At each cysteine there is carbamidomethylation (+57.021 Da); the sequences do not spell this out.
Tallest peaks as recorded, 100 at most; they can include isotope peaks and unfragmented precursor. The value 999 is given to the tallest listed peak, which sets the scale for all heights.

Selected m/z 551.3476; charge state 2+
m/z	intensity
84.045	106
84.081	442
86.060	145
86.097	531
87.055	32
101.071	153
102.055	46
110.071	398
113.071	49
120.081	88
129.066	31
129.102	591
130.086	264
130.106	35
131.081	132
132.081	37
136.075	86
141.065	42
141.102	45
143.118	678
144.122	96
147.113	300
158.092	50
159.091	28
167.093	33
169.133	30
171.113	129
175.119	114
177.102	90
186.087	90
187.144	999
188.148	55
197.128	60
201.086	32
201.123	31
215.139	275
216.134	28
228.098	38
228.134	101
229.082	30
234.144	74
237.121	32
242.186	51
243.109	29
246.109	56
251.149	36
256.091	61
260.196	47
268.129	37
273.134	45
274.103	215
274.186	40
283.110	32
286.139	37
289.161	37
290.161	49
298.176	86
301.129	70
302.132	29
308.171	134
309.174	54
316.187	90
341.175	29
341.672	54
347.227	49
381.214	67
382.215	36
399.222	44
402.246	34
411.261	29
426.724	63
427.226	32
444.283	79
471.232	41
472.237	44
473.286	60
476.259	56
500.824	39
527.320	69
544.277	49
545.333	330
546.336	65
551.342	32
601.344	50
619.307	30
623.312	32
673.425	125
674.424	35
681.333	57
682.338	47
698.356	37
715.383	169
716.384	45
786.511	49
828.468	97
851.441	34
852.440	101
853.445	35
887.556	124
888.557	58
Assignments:
147.113	y1+
260.196	y2+
347.227	y3+
545.333	y5+
673.425	y6+
786.511	y7+
887.556	y8+
444.283	y8++
500.824	y9++
215.139	b2+
316.187	b3+
129.102	y1-H2O+
130.086	y1-NH3+
242.186	y2-H2O+
527.320	y5-H2O+
197.128	b2-H2O+
298.176	b3-H2O+
411.261	b4-H2O+
187.144	a2+
268.129	int(PTS-H2O)
286.139	int(PTS)
399.222	int(PTSL)
84.081	imm K-NH3
86.097	imm L/I
130.106	y1-H2O+ isotope
188.148	a2+ isotope
546.336	y5+ isotope
674.424	y6+ isotope
888.557	y8+ isotope
Call: TLTLKPTSLK 0.99
Modifications: none
Precursor error: +0.1 ppm
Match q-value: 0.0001
Taxon: Escherichia coli
Neutral mass: 1100.681 Da
Order taken from the database: P6-T7

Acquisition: Organism: Escherichia coli. Digestion was done with trypsin. MS/MS on Q Exactive, fragmentation by HCD.